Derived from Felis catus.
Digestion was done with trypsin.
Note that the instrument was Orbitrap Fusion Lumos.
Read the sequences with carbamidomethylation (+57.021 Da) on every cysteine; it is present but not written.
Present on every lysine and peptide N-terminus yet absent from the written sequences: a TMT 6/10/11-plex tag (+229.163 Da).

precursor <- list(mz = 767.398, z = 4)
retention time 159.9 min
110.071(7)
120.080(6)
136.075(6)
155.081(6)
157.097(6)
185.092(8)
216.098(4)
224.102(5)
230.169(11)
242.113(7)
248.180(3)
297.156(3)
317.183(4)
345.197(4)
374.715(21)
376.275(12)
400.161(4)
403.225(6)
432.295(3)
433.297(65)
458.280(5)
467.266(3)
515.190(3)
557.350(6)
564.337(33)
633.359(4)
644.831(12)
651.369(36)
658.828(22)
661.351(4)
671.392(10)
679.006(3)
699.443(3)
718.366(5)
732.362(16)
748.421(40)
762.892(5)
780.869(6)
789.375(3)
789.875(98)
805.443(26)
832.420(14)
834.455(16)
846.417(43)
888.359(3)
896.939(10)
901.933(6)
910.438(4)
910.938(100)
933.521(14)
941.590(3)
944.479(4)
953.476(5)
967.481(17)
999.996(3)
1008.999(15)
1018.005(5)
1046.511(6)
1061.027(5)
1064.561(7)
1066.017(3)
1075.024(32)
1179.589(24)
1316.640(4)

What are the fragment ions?
y1 (376.275) | y2 (433.297) | y3 (564.337) | y4 (651.369) | y5 (748.421) | y5++ (374.715) | y6 (805.443) | y6++ (403.225) | b1 (345.197) | b2 (458.280) | b3 (557.350) | b4 (671.392) | b5 (834.455) | b6 (933.521) | b7 (1064.561) | b8 (1179.589) | b9 (1316.640) | b9++ (658.828) | b10++ (732.362) | b11++ (789.875) | b12++ (846.417) | b13++ (910.938) | b14++ (967.481) | b15++ (1018.005) | b16++ (1046.511) | b17++ (1075.024) | y4-H2O (633.359) | y4-H2O++ (317.183) | b11-H2O++ (780.869) | b13-H2O++ (901.933) | b15-H2O++ (1008.999) | b17-H2O++ (1066.017) | prec-H2O++++ (762.892) | internal GP (155.081) | internal PS-CO (157.097) | internal PS (185.092) | internal TGG (216.098) | internal GPS-H2O (224.102) | internal GPS (242.113) | internal DHF (400.161) | internal DHFD (515.190) | H immonium (110.071) | F immonium (120.080) | Y immonium (136.075) | intact tag (230.169)

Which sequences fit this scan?
DIVNYVMDHFDIEITGGLGPSMGK
Confidence in the match: confident

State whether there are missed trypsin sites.
None present.

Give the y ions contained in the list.
y1, y2, y3, y4, y5 and y6.

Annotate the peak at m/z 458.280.
m/z 458.280, ion b2, the first 2 residues (DI), charge 1+.

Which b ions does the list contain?
b1, b2, b3, b4, b5, b6, b7, b8, b9, b10, b11, b12, b13, b14, b15, b16 and b17.